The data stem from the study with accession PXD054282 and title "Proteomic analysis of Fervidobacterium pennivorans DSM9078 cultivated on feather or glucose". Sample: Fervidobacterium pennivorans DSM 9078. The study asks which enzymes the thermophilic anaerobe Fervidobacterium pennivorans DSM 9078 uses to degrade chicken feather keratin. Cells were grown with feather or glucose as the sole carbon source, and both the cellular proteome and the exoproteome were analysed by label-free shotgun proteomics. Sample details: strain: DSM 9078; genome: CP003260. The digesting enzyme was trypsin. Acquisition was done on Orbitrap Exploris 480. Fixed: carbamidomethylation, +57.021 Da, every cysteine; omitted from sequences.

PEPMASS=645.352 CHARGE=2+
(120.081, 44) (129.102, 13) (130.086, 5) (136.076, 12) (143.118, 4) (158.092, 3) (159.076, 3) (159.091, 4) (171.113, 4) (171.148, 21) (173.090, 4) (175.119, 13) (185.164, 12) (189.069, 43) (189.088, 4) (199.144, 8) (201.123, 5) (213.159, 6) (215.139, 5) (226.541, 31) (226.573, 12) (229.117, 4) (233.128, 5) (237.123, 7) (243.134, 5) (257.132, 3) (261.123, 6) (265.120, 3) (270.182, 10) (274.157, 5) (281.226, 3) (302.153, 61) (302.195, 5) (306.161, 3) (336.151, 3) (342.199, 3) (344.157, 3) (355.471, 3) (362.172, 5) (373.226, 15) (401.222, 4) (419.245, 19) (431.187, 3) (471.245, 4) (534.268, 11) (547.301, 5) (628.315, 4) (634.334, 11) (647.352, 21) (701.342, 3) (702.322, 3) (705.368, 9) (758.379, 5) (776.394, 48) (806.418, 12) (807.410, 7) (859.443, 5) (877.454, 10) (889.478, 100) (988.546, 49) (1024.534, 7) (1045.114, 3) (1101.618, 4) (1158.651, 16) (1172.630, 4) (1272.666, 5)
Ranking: {"MGLVLELDLMR": "99%"}
Theoretical neutral mass: 1288.6883 Da
Explained intensity: 61%
Bond coverage: 10 of 10
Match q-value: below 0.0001
Source protein: Monosaccharide ABC transporter ATP-binding protein, CUT2 family (Ferpe_0156, H9U9W6)
Residues: 336-346
Species: Fervidobacterium pennivorans
Ion assignments: 143.118 = int. GL-CO; 158.092 = y1-NH3; 171.113 = int. GL; 175.119 = y1; 185.164 = int. LV-CO; 189.069 = b2; 201.123 = int. LD-CO; 213.159 = int. LV; 215.139 = int. LE-CO; 229.117 = int. LD; 243.134 = int. LE; 270.182 = int. GLV; 274.157 = a3; 302.153 = b3; 306.161 = y2; 342.199 = int. VLE; 373.226 = a4; 401.222 = b4; 419.245 = y3; 471.245 = int. LELD; 534.268 = y4; 647.352 = y5; 758.379 = y6-H2O; 776.394 = y6; 889.478 = y7; 988.546 = y8; 1158.651 = y10